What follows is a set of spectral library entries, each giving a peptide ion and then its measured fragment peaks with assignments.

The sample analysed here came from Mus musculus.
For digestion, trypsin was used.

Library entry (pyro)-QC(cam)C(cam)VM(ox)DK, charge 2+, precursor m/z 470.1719
102.055 <12>  109.029 <7>  110.071 <31>  112.087 <6>  120.081 <28>  127.039 <18>  127.086 <9>  129.066 <52>
129.102 <67>[y1-H2O]  130.086 <35>[y1-NH3]  133.043 <48>[immonium C(cam)]  136.076 <24>  143.081 <19>  143.106 <6>  143.118 <100>  145.049 <14>
147.113 <62>[y1]  153.065 <7>  155.081 <15>  157.096 <6>  171.076 <35>  171.112 <18>  175.119 <39>  181.060 <7>
188.102 <16>  193.097 <9>  197.103 <15>  199.053 <9>  214.129 <12>  216.079 <14>  224.102 <7>  226.118 <7>
227.048 <24>  230.113 <8>  232.109 <9>  239.629 <21>  244.074 <31>[a2]  244.164 <10>  246.180 <23>  248.141 <16>
251.149 <8>  254.113 <14>  256.165 <7>  257.167 <11>  258.145 <8>  262.139 <22>[y2]  272.071 <19>[b2]  272.124 <40>
287.136 <6>  291.046 <10>  308.073 <7>  312.177 <13>  325.152 <9>  341.091 <44>  342.165 <11>  343.159 <7>
345.176 <17>[y3-CH4SO]  369.195 <12>  373.209 <14>  374.695 <9>  382.167 <16>  383.701 <53>  385.204 <22>  387.186 <7>
400.177 <14>  404.700 <7>  409.174 <42>[y3]  420.885 <20>  426.888 <22>  427.224 <7>  432.101 <15>[b3]  437.706 <6>
438.220 <9>  444.242 <9>[y4-CH4SO]  456.257 <10>  461.214 <6>  478.249 <7>  485.273 <20>  494.136 <6>  495.268 <16>
508.243 <24>[y4]  513.267 <11>  561.328 <7>  583.303 <8>  598.289 <9>  604.275 <25>[y5-CH4SO]  630.824 <9>  632.360 <26>
639.832 <18>  641.355 <7>  653.348 <7>  668.272 <28>[y5]  678.323 <11>  698.381 <8>  711.338 <20>  713.368 <7>
715.396 <8>  766.394 <64>  784.379 <8>  936.500 <9>
Probability: 0.99